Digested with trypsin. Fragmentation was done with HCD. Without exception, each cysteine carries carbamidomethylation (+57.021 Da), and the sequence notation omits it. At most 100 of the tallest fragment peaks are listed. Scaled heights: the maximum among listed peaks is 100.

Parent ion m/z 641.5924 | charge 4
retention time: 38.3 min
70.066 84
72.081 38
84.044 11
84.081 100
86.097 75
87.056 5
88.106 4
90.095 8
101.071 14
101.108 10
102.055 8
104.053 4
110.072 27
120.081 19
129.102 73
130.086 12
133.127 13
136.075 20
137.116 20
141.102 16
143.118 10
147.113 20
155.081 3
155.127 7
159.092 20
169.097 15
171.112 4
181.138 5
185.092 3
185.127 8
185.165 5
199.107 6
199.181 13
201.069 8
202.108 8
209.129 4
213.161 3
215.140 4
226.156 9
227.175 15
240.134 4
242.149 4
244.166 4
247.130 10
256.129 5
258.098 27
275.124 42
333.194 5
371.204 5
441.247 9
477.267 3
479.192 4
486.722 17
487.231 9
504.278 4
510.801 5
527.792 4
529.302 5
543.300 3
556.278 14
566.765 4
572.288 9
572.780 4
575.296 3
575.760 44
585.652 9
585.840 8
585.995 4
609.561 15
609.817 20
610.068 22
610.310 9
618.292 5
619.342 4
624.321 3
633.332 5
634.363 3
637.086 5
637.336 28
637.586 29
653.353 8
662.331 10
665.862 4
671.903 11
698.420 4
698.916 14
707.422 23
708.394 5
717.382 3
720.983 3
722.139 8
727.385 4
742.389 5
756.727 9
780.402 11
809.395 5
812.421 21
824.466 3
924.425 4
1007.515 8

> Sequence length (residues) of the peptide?
Residues: 24.

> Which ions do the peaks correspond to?
147.113 y1, 333.194 y2, 575.296 y4, 662.331 y5, 809.395 y6, 924.425 y7, 575.760 y9^2, 633.332 y16^3, 727.385 y20^3, 812.421 y23^3, 226.156 b2, 441.247 b5, 510.801 b11^2, 671.903 b14^2, 707.422 b15^2, 585.652 b18^3, 129.102 y1-H2O, 130.086 y1-NH3, 566.765 y9-H2O^2, 209.129 b2-NH3, 698.420 b15-H2O^2, 698.916 b15-NH3^2, 101.108 a1, 637.086 p-H2O^4, 637.336 p-NH3^4, 256.129 internal PAS, 70.066 immonium P, 72.081 immonium V, 84.044 immonium E-H2O, 84.081 immonium K-NH3, 87.056 immonium N, 101.071 immonium Q, 102.055 immonium E, 120.081 immonium F, 159.092 immonium W, 637.586 p-NH3^4 isotope

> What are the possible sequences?
KPASGPGAVVRPPKAPEDFSQNWK - 99%